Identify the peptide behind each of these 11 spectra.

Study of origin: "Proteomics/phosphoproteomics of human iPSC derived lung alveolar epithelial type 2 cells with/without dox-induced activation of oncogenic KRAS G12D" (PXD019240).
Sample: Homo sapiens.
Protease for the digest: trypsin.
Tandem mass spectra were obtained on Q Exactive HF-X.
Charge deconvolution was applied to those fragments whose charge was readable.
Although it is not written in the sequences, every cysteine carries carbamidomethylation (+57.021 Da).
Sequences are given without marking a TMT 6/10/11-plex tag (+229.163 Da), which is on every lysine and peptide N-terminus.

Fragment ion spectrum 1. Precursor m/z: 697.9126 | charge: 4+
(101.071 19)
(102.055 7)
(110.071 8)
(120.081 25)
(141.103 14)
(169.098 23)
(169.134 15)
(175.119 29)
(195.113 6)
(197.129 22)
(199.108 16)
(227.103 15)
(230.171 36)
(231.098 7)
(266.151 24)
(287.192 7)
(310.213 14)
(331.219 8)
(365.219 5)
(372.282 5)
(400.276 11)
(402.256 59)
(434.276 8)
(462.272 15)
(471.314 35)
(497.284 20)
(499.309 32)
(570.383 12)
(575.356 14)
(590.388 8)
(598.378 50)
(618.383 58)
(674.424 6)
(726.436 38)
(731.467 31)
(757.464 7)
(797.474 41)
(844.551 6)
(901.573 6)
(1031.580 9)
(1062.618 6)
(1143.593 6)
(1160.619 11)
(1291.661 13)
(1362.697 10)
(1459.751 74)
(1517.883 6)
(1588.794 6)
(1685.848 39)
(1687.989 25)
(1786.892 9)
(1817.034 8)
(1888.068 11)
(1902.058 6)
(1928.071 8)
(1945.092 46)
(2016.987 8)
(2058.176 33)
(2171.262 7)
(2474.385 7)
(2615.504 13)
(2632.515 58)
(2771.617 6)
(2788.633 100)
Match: GLAFILGAEGIKEQNQKER
Confidence: confident, 99%
Formula: C116[13C]12H213N30[15N]3O35
Matched peaks:
immonium Q: 101.07
immonium E: 102.06
immonium F: 120.08
y1: 175.12
tag ion: 230.17
b1: 287.19
a2: 372.28
b2: 400.28
b3: 471.31
a4: 590.39
b4: 618.38
b5: 731.47
b6: 844.55
b7: 901.57
y6: 1031.58
y7-NH3: 1143.59
y7: 1160.62
y8: 1517.88
y10: 1687.99
y11: 1817.03
y12: 1888.07
y13-NH3: 1928.07
y13: 1945.09
y14: 2058.18
y15: 2171.26
p: 2788.63

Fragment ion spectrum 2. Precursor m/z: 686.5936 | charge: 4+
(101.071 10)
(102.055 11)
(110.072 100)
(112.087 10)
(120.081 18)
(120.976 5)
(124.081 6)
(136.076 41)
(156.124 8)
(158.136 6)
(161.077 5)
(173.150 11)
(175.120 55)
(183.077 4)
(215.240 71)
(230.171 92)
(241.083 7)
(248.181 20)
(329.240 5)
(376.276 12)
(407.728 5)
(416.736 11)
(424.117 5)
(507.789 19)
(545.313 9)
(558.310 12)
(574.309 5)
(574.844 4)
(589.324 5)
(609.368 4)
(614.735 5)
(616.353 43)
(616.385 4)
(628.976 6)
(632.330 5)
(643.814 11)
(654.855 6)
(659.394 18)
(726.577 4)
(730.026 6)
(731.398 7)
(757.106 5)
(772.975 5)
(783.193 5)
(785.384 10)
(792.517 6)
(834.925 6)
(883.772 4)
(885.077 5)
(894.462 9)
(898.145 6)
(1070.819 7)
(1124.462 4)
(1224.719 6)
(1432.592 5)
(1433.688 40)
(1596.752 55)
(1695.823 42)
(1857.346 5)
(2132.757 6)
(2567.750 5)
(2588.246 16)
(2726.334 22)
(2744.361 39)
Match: VNDQEGREEFYVHYVGFNRR
Confidence: fairly confident, 90%
Formula: C119[13C]4H180N35[15N]O36
Matched peaks:
immonium Q: 101.07
immonium E: 102.06
immonium H: 110.07
immonium R-NH3: 112.09
immonium F: 120.08
immonium Y: 136.08
y1: 175.12
tag ion: 230.17
b1: 329.24
b3: 558.31
y9 2+: 574.31
y5-NH3: 632.33
b9 2+: 643.81
y6-NH3: 731.40
y12-NH3 2+: 785.38
y7-NH3: 894.46
b10: 1433.69
b11: 1596.75
b12: 1695.82

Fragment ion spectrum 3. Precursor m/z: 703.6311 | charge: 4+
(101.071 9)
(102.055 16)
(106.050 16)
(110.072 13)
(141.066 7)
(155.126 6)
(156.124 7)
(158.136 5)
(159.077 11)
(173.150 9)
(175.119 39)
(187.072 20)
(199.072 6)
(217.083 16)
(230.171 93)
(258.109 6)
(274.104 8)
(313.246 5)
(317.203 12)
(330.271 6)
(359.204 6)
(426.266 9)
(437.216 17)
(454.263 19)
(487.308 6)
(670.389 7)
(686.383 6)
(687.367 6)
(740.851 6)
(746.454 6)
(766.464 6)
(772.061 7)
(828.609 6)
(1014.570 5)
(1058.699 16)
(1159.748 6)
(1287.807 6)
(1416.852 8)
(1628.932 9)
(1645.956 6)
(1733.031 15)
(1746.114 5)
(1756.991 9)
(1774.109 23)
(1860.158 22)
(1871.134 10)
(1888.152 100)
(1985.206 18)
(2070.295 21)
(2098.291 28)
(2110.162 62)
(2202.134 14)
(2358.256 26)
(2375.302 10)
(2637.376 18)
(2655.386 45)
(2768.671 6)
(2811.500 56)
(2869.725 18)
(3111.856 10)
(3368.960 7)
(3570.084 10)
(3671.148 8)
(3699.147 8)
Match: SHPFIKEYQAKENDFDR
Confidence: fairly confident, 90%
Formula: C119[13C]12H198N29[15N]3O36
Matched peaks:
immonium Q: 101.07
immonium E: 102.06
immonium H: 110.07
y1: 175.12
tag ion: 230.17
b1: 317.20
a2: 426.27
y3: 437.22
b2: 454.26
y15: 2358.26
b14: 2375.30
p: 2811.50

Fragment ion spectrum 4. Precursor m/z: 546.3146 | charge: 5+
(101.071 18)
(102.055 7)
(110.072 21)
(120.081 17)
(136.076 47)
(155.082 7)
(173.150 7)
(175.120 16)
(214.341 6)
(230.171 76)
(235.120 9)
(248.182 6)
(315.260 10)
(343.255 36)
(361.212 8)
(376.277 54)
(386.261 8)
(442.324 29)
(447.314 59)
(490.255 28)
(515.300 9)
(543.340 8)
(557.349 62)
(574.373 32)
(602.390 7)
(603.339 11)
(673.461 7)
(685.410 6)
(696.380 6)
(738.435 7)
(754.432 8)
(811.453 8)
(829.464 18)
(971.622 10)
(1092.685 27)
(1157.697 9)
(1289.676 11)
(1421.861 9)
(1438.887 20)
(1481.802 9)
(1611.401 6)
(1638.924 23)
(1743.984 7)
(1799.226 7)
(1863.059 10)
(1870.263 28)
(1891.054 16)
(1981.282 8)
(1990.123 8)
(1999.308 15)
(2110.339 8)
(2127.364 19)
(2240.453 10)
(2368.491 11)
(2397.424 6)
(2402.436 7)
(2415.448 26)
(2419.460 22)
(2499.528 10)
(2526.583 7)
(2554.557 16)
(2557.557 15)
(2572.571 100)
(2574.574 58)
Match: LVDQSGPPHEPKFVYQAK
Confidence: confident, 99%
Formula: C118[13C]12H202N27[15N]3O33
Matched peaks:
immonium Q: 101.07
immonium E: 102.06
immonium H: 110.07
immonium F: 120.08
immonium Y: 136.08
tag ion: 230.17
a1: 315.26
b1: 343.26
y4-NH3 2+: 361.21
y1: 376.28
b2: 442.32
y2: 447.31
b3: 557.35
internal PKF: 602.39
b4: 685.41
y4: 738.44
b5-H2O: 754.43
b6-H2O: 811.45
b6: 829.46
b10: 1289.68
y8-NH3: 1421.86
y8: 1438.89
b12: 1743.98
a13: 1863.06
b13: 1891.05
b14: 1990.12

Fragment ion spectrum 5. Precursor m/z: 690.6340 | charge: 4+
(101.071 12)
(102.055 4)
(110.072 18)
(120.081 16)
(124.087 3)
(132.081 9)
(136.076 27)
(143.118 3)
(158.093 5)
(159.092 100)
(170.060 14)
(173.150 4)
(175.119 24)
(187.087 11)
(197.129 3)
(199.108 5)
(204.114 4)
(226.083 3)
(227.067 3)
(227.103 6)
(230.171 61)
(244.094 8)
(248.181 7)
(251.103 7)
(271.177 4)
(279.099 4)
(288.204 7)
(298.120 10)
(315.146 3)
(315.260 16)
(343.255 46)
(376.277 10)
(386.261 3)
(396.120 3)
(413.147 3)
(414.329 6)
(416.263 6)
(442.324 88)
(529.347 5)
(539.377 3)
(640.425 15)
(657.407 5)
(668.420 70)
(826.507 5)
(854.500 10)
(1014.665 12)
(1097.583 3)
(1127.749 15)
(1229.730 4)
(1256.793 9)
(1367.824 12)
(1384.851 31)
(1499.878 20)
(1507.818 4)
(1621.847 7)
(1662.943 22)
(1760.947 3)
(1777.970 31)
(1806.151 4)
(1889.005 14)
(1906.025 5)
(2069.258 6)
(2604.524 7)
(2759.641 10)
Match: IVPEWQDYDQEIKQLQIR
Confidence: confident, 99%
Formula: C120[13C]8H201N29[15N]2O36
Matched peaks:
immonium Q: 101.07
immonium E: 102.06
immonium Y: 136.08
y1-NH3: 158.09
immonium W: 159.09
y1: 175.12
internal VP: 197.13
internal PE-CO: 199.11
internal PE: 227.10
tag ion: 230.17
internal QD: 244.09
internal DY-CO: 251.10
y2-NH3: 271.18
internal DY: 279.10
y2: 288.20
internal WQ: 315.15
a1: 315.26
b1: 343.26
a2: 414.33
y3: 416.26
b2: 442.32
y4: 529.35
b3: 539.38
a4: 640.43
y5: 657.41
b4: 668.42
a5: 826.51
b5: 854.50
y6: 1014.67
b7: 1097.58
y7: 1127.75
y8: 1256.79
y9-NH3: 1367.82
y9: 1384.85
y10: 1499.88
y11: 1662.94
y12-NH3: 1760.95
y12: 1777.97
y13-NH3: 1889.01
y13: 1906.03

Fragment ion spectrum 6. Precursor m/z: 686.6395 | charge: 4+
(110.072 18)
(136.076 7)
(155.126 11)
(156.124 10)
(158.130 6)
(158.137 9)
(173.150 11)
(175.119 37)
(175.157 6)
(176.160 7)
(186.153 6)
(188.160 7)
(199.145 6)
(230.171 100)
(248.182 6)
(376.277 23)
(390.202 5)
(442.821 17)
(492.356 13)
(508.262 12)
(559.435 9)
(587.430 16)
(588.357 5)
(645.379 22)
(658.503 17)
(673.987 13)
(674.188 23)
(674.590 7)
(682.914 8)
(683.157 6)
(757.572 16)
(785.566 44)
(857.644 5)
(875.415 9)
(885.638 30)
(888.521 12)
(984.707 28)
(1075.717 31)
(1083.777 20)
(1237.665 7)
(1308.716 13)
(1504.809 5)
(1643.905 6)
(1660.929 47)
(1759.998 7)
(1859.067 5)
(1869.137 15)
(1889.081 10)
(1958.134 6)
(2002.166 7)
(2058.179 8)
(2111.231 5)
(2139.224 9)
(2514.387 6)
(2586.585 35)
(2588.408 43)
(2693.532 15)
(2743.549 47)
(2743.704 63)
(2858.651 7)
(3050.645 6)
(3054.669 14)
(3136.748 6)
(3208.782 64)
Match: CLQEDVKKAELHLSTER
Confidence: fairly confident, 90%
Formula: C110[13C]12H206N29[15N]3O36S
Matched peaks:
immonium H: 110.07
y1: 175.12
tag ion: 230.17
b1: 390.20
b5: 875.42
y12: 1869.14
b10: 1889.08
b11: 2002.17
a12: 2111.23
b12: 2139.22
p: 2743.55

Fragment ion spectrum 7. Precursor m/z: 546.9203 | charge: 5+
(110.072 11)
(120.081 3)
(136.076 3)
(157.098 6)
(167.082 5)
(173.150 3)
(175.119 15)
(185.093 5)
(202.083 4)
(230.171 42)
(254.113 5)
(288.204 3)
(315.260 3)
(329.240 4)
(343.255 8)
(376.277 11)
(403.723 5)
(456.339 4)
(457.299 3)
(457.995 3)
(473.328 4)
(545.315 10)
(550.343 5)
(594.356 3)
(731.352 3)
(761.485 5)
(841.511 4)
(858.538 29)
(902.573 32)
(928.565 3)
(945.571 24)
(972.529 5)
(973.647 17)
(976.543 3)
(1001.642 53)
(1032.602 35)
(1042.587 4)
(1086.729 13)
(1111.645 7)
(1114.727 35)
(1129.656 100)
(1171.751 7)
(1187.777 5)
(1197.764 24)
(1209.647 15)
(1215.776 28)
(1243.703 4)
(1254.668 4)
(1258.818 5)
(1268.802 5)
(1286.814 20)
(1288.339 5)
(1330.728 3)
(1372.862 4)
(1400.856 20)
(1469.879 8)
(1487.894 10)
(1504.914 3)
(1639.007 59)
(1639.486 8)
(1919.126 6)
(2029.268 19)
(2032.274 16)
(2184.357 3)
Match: VTDKVLTANSNPSSPSAAKR
Confidence: confident, 99%
Formula: C109[13C]12H207N30[15N]3O37
Matched peaks:
internal PS-CO: 157.10
internal PS-H2O: 167.08
y1: 175.12
internal PS: 185.09
internal NS: 202.08
tag ion: 230.17
b1: 329.24
b3: 545.32
y5: 761.49
y6-NH3: 841.51
y6: 858.54
b4: 902.57
y7: 945.57
a5: 973.65
b15-H2O 2+: 976.54
b5: 1001.64
y8: 1032.60
a6: 1086.73
y9-H2O: 1111.65
b6: 1114.73
y9: 1129.66
a7: 1187.78
b7-H2O: 1197.76
b7: 1215.78
y10: 1243.70
a8: 1258.82
b8-H2O: 1268.80
b8: 1286.81
y11: 1330.73
a9: 1372.86
b9: 1400.86
b10-H2O: 1469.88
b10: 1487.89

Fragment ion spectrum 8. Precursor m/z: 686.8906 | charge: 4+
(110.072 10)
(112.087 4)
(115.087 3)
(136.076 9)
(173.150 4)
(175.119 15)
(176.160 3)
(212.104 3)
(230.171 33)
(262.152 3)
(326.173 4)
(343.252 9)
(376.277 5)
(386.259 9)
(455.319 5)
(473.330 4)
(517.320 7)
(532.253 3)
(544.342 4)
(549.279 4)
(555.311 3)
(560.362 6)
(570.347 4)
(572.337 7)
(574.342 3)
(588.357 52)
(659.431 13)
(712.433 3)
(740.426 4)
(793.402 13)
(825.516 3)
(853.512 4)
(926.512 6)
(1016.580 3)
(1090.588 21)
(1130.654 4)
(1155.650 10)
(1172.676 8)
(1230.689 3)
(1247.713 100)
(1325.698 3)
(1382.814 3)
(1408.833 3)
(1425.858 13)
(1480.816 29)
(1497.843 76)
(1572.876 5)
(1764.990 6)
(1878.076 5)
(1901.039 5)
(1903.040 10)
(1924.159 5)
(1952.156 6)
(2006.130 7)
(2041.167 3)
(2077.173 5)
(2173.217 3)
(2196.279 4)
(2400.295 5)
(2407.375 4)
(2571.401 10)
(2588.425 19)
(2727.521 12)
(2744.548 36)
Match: RGEPAIYRPLDPKPFPNYR
Confidence: confident, 99%
Formula: C122[13C]8H200N32[15N]2O31
Matched peaks:
immonium R-NH3: 112.09
immonium Y: 136.08
y1: 175.12
internal PN: 212.10
tag ion: 230.17
internal PLD: 326.17
internal PK: 455.32
y4-NH3: 532.25
a3: 544.34
y4: 549.28
b3-NH3: 555.31
internal DPK: 570.35
b3: 572.34
a5: 712.43
b5: 740.43
y6: 793.40
a6: 825.52
b6: 853.51
b7: 1016.58
b8-NH3: 1155.65
b8: 1172.68
y8-NH3: 1230.69
y8: 1247.71
b10: 1382.81
b11-NH3: 1480.82
b11: 1497.84
y11: 1572.88
a13: 1924.16
b13: 1952.16
y16: 2173.22
b15: 2196.28
b17: 2407.38
p: 2744.55

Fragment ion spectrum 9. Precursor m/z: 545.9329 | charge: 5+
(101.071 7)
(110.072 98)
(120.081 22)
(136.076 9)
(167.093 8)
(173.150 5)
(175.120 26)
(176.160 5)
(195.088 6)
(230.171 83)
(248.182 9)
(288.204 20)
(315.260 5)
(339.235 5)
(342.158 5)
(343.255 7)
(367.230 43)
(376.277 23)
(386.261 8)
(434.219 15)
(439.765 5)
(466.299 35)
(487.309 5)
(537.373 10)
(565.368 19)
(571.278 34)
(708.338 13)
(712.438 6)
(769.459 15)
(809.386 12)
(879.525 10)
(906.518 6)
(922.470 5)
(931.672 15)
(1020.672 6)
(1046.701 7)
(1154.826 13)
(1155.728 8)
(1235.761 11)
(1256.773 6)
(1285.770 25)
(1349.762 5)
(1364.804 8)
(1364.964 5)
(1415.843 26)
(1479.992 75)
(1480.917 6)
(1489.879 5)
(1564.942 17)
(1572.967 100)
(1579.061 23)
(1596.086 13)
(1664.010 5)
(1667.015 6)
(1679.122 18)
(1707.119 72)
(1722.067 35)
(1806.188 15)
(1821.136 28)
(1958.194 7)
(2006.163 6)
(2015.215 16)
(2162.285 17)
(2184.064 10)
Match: HVVFGHVKEGMDVVKK
Confidence: confident, 99%
Formula: C114[13C]16H213N27[15N]4O29S
Matched peaks:
immonium H: 110.07
immonium F: 120.08
tag ion: 230.17
a1: 339.24
internal FGH: 342.16
b1: 367.23
y1: 376.28
b2: 466.30
a3: 537.37
b3: 565.37
b4: 712.44
b5: 769.46
b6: 906.52
y4: 931.67
y5: 1046.70

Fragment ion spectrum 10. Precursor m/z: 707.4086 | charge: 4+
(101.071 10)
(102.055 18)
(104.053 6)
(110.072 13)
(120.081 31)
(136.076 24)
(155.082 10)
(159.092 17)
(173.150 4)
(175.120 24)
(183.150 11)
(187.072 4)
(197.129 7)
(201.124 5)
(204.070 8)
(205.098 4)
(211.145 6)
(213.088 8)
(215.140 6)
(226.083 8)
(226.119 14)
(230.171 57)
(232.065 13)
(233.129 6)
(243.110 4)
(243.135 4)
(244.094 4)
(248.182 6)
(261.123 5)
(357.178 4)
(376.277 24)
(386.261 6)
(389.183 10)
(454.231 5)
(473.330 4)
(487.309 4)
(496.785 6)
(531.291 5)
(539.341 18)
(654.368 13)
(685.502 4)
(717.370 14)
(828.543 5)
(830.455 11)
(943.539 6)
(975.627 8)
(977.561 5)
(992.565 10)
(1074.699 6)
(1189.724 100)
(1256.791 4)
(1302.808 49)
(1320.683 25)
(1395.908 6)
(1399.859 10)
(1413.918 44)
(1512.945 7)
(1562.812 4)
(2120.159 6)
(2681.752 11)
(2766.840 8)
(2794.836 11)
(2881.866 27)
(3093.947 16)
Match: VKTSTVDLPIENQLLWQIDR
Confidence: confident, 99%
Formula: C122[13C]8H214N30[15N]2O37
Matched peaks:
immonium Q: 101.07
immonium E: 102.06
immonium W: 159.09
y1: 175.12
tag ion: 230.17
internal IEN: 357.18
internal PIEN: 454.23
y4: 531.29
y5: 717.37
y6: 830.46
y7: 943.54
b5: 975.63
b6: 1074.70
b7: 1189.72
b8: 1302.81
b9: 1399.86
b10: 1512.95

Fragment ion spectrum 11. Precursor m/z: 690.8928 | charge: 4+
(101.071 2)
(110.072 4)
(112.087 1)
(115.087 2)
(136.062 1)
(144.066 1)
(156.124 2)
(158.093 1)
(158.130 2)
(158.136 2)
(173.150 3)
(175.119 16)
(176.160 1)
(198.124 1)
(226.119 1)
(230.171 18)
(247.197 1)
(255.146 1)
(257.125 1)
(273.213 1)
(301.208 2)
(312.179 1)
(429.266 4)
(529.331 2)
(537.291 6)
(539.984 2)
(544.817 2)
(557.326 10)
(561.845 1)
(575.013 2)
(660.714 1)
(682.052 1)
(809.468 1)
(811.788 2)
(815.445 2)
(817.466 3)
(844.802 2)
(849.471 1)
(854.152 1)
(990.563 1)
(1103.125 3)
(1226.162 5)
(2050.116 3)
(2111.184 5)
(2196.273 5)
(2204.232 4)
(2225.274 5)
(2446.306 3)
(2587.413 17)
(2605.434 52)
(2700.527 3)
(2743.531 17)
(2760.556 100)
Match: AQQPQQEKNEKNLPQHR
Confidence: fairly confident, 90%
Formula: C110[13C]12H201N34[15N]3O35
Matched peaks:
immonium Q: 101.07
immonium H: 110.07
immonium R-NH3: 112.09
y1-NH3: 158.09
y1: 175.12
tag ion: 230.17
a1: 273.21
b1: 301.21
y2: 312.18
b2: 429.27
a3: 529.33
y4: 537.29
b3: 557.33
b11-NH3 2+: 990.56
b12: 2111.18
y14: 2204.23
p: 2760.56